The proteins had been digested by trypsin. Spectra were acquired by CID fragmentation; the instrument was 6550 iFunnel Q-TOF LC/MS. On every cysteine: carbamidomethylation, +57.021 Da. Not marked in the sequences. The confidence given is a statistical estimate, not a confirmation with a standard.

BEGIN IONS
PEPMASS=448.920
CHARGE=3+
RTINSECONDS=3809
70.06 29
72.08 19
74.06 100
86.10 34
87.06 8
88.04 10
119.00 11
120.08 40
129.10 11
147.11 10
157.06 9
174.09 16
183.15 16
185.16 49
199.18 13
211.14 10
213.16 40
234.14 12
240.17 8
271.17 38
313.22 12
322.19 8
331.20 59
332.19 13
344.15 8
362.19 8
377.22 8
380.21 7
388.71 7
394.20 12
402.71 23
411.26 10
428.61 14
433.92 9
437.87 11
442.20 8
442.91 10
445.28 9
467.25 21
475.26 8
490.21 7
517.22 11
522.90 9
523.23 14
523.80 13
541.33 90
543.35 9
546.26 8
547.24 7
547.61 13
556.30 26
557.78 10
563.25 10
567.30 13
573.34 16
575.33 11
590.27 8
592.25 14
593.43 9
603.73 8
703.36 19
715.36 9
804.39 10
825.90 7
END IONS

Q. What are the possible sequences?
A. LVVEDFTPLPSK
Assignment confidence: 99%

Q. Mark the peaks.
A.
imm(P)	70.06
imm(V)	72.08
y1^2	74.06
imm(L/I)	86.10
imm(F)	120.08
y1-H2O	129.10
y1	147.11
a2	185.16
b2	213.16
y2	234.14
y5^2	271.17
y3	331.20
int(VED)	344.15
precursor-H2O^3	442.91
y5	541.33
b5	556.30
b6	703.36